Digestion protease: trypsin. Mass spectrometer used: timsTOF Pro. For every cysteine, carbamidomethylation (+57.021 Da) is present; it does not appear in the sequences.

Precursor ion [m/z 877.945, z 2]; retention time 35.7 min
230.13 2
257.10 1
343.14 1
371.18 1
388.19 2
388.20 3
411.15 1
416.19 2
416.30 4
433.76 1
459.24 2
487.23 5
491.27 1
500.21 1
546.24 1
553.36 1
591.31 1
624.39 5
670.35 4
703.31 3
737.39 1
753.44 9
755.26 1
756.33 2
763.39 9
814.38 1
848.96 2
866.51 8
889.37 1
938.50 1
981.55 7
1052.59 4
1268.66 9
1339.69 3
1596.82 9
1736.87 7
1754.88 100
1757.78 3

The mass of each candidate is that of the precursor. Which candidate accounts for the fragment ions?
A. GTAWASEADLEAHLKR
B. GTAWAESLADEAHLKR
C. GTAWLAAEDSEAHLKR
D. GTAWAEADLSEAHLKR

A
For the b and y ions, the match counts are 17 for A, 13 for B, 9 for C and 11 for D.

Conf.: confident
Peak assignments: y3+ = 416.30, y4+ = 553.36, y5+ = 624.39, y6+ = 753.44, y7+ = 866.51, y8+ = 981.55, y9+ = 1052.59, y10++ = 591.31, y11+ = 1268.66, y12+ = 1339.69, y12++ = 670.35, y13++ = 763.39, y14+ = 1596.82, b4+ = 416.19, b5+ = 487.23, b7+ = 703.31, b9+ = 889.37, b8-H2O+ = 756.33, a4+ = 388.20, a5+ = 459.24, p+ = 1754.88